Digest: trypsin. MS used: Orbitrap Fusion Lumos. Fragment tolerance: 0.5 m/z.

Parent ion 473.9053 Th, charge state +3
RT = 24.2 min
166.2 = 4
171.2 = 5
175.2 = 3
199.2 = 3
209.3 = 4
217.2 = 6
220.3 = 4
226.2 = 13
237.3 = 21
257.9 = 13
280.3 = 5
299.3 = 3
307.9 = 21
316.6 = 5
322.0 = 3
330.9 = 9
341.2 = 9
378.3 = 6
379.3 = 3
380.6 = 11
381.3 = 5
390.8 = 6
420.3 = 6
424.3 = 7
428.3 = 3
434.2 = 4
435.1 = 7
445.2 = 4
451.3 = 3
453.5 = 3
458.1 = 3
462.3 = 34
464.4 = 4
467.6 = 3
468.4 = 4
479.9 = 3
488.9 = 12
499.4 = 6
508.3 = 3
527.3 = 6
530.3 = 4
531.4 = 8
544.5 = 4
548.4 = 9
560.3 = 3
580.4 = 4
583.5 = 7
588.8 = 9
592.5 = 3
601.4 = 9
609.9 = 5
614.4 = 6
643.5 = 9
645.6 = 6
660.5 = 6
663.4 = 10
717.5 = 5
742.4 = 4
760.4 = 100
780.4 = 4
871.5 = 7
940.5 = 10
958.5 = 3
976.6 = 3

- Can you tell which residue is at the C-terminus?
  Lysine, written K.

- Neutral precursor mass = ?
  The neutral mass is 1418.694 Da, from (m/z − 1.00728) × 3.

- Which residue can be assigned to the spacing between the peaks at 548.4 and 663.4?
  A gap of 115.0 fits aspartate (D), residue mass 115.0.

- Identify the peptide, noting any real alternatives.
  VHPQPTPDQWSK
Est. probability: 0.99

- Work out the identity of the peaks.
    420.3 y(3)
  548.4 y(4)
  663.4 y(5)
  760.4 y(6)
  380.6 y(6)(2+)
  958.5 y(8)
  479.9 y(8)(2+)
  592.5 y(10)(2+)
  237.3 b(2)
  462.3 b(4)
  280.3 b(5)(2+)
  660.5 b(6)
  330.9 b(6)(2+)
  217.2 y(2)-NH3
  530.3 y(4)-H2O
  940.5 y(8)-H2O
  209.3 a(2)

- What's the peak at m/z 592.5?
  m/z 592.5 is y(10)(2+): the last 10 residues (PQPTPDQWSK), charge 2+.

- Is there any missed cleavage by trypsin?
  No site was missed.